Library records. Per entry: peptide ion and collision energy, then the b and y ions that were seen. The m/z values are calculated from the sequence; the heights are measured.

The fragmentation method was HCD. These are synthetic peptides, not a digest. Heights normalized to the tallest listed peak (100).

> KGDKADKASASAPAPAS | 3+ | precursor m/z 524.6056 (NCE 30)
106.050/6 = y1
177.087/1 = y2
274.140/31 = y3
301.151/1 = b3
442.230/1 = y5
486.759/2 = b10²⁺
530.275/2 = b11²⁺
565.794/20 = b12²⁺
614.320/10 = b13²⁺
615.310/3 = b6
636.333/7 = y14²⁺
649.839/100 = b14²⁺
698.365/1 = b15²⁺
733.884/6 = b16²⁺
1130.580/2 = b12

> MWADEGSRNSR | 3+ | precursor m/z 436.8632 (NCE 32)
175.119/10 = y1
262.151/2 = y2
318.127/4 = b2
338.678/17 = y6²⁺
376.194/4 = y3
403.199/58 = y7²⁺
460.713/12 = y8²⁺
496.231/100 = y9²⁺
589.271/80 = y10²⁺

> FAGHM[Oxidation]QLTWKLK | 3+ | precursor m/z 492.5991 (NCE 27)
147.113/17 = y1
219.113/29 = b2
260.197/12 = y2
280.618/1 = b5²⁺
287.689/3 = y4²⁺
338.213/6 = y5²⁺
344.647/7 = b6²⁺
388.292/10 = y3
394.755/2 = y6²⁺
401.189/4 = b7²⁺
451.713/6 = b8²⁺
532.302/7 = y8²⁺
560.229/2 = b5
574.371/25 = y4
600.832/13 = y9²⁺
608.800/1 = b10²⁺
629.342/98 = y10²⁺
664.861/100 = y11²⁺
675.419/43 = y5
688.287/13 = b6
788.503/7 = y6
801.371/4 = b7
902.419/2 = b8
916.561/3 = y7
1063.597/6 = y8
1088.498/2 = b9

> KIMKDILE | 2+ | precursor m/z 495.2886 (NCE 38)
148.060/100 = y1
242.186/20 = b2
261.145/60 = y2
308.678/12 = b5²⁺
365.220/16 = b6²⁺
373.227/28 = b3
374.229/4 = y3
489.255/24 = y4
501.322/20 = b4
616.349/32 = b5
617.350/28 = y5
729.433/56 = b6
748.391/24 = y6
842.517/8 = b7
861.475/8 = y7

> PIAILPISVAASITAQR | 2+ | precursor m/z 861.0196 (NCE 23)
175.119/3 = y1
211.144/5 = b2
282.181/11 = b3
374.215/2 = y3
395.265/30 = b4
475.262/4 = y4
508.349/62 = b5
605.402/1 = b6
607.349/4 = y12²⁺
663.891/3 = y13²⁺
675.378/5 = y6
718.486/4 = b7
746.416/6 = y7
755.951/3 = y15²⁺
805.518/3 = b8
817.453/9 = y8
904.587/4 = b9
916.521/4 = y9
975.624/4 = b10
1003.553/6 = y10
1046.661/3 = b11
1213.690/100 = y12
1326.774/19 = y13
1439.858/5 = y14
1510.895/4 = y15

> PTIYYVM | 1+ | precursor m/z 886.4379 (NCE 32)
199.108/67 = b2
312.192/100 = b3
475.255/60 = b4
638.318/31 = b5

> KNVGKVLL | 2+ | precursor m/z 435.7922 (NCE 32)
132.102/50 = y1
243.145/29 = b2
245.186/100 = y2
313.703/21 = b6²⁺
342.214/50 = b3
344.254/7 = y3
370.245/43 = b7²⁺
399.235/54 = b4
472.349/14 = y4
527.330/96 = b5
529.371/64 = y5
626.398/86 = b6
628.439/32 = y6
739.482/25 = b7
742.482/54 = y7

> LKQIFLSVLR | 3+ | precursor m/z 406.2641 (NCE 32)
175.119/20 = y1
242.186/6 = b2
288.203/21 = y2
370.245/13 = b3
387.271/18 = y3
474.303/100 = y4
483.329/10 = b4
587.388/39 = y5
630.397/12 = b5
734.456/4 = y6
847.540/1 = y7